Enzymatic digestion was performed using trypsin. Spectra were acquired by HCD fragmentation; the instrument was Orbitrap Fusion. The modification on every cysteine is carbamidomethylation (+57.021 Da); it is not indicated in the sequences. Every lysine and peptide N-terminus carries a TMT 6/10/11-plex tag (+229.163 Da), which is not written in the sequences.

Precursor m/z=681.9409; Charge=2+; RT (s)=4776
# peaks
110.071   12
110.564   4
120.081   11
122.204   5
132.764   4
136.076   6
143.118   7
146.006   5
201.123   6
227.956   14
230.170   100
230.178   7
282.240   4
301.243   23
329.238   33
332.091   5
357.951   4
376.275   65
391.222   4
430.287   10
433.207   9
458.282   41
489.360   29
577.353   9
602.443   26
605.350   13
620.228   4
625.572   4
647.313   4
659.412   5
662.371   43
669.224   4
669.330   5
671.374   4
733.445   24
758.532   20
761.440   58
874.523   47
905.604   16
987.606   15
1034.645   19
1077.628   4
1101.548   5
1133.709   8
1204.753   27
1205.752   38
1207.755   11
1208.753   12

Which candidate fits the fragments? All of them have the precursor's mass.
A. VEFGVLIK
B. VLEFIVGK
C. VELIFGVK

Choice A, VEFGVLIK.

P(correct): 99%
Annotated peaks: 120.081 F immonium, 230.170 intact tag, 301.243 a1, 329.238 b1, 376.275 y1, 430.287 a2, 433.207 int. EFGV, 458.282 b2, 489.360 y2, 577.353 a3, 602.443 y3, 605.350 b3, 662.371 b4, 733.445 a5, 758.532 y5, 761.440 b5, 874.523 b6, 905.604 y6, 987.606 b7, 1034.645 y7